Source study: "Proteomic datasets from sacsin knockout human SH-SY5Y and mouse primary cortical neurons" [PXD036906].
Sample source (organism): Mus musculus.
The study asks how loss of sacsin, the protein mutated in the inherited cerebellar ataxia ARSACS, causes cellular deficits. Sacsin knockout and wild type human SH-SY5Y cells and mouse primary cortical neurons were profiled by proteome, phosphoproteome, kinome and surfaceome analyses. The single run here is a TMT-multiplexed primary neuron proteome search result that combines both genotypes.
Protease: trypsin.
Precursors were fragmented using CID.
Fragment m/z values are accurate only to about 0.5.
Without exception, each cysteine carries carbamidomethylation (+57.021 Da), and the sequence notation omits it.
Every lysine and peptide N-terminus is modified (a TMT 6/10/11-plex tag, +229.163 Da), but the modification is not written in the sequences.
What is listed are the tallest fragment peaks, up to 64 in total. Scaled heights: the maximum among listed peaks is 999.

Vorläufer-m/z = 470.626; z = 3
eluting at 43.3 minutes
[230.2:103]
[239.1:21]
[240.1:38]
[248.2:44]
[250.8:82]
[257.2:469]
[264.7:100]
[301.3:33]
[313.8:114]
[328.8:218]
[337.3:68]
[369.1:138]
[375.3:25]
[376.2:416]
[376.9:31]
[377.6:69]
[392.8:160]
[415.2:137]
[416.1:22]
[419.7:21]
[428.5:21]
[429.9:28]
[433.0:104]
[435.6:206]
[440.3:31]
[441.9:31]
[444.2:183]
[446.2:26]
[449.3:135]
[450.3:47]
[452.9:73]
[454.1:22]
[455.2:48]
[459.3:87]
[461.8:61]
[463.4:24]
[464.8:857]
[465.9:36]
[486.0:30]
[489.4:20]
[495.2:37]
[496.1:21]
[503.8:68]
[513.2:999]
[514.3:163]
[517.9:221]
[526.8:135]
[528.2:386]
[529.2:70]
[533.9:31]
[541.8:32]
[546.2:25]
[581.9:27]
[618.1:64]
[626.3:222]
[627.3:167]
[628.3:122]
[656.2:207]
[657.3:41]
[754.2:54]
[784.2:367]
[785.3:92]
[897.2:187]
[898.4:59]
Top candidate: NAIQQIHK
Confidence in the match: 0.99
Mods: only the fixed ones
Intensity explained: 67%
Bond coverage: 7 of 7
From protein: Coiled-coil domain-containing protein 186 (Ccdc186, Q8C9S4)
Residues: 300-307
Organism: Mus musculus
Measured neutral mass: 1408.856 Da
Residues the ladder does not order: none
Labelled peaks:
y1	376.2
y2	513.2
y2^2	257.2
y3	626.3
y3^2	313.8
y5^2	441.9
y7^2	533.9
b2	415.2
b3	528.2
b3^2	264.7
b4	656.2
b4^2	328.8
b5	784.2
b5^2	392.8
b6^2	449.3
b7^2	517.9
y2-H2O	495.2
prec-H2O^3	464.8
b2+i	416.1
y2+i	514.3
b3+i	529.2
b4+i	657.3
b5+i	785.3